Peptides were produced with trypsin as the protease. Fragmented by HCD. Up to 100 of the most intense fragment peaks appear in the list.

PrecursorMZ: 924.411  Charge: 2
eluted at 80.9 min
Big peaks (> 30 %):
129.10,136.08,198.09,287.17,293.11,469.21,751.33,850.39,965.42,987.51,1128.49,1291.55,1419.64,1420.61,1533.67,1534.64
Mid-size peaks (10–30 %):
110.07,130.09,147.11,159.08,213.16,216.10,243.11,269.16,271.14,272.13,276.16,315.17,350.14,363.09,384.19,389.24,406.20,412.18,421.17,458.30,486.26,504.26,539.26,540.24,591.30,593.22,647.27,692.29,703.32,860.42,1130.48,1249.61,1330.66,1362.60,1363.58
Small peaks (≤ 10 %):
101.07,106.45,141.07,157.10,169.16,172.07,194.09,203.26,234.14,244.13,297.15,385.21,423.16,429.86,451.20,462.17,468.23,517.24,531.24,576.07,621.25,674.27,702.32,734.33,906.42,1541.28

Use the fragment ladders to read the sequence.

The precursor at m/z 924.411, charge 2+, has a neutral mass of 1846.807 Da.

Reading the y ions from the C-terminus, with water plus a proton (19.018) as the start:
y1 147.11: +128.09 = K
y2 276.16: +129.05 = E
y3 389.24: +113.08 = L/I
y4 504.26: +115.02 = D
y5 591.30: +87.04 = S
y6 751.33: +160.03 = C(+57.02)
y7 850.39: +99.06 = V
y8 965.42: +115.03 = D
y9 1128.49: +163.07 = Y
y10 1291.55: +163.06 = Y
y11 1362.60: +71.05 = A
Last y ion to MH+: 485.21 = a gap (residues unknown)

Starting from a proton (1.007), the b series reads from the N-terminus:
b2 159.08: +158.07 = a gap that fits A + S, or G + T (order open)
b3 216.10: +57.02 = G
b4 315.17: +99.07 = V

Joining the ladders at b 315.17 and y 1362.60: 171.05 = a gap that fits G + N (order open)

These singly charged ions give only part of the sequence: [158.07]GV[171.05]AYYDVC(cam)SDLEK. I and L are not distinguished.

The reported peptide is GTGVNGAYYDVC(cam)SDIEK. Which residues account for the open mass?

The gap of 158.07 is GT, calculated 158.069.
The gap of 171.05 is NG, calculated 171.064.
Peptide mass: 1846.804 Da (calculated).

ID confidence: 99%
Labelled peaks: y10 = 1291.55; y9 = 1128.49; y8 = 965.42; y1-H2O = 129.10; y6 = 751.33; b3-H2O = 198.09; a4 = 287.17; y7 = 850.39; imm. Y = 136.08; b6-NH3 = 469.21; y5 = 591.30; y11 = 1362.60; internal NGA = 243.11; y4 = 504.26; b3 = 216.10; b5-NH3 = 412.18; b2 = 159.08; b4 = 315.17; y1 = 147.11; y2 = 276.16; y3 = 389.24; b7-NH3 = 540.24; y4-H2O = 486.26; b7-H2O = 539.26; internal C(cam)SD = 363.09; y1-NH3 = 130.09; internal GVN = 271.14; b4-H2O = 297.15; internal GV = 157.10; b8-H2O = 702.32; internal NG = 172.07; b2-H2O = 141.07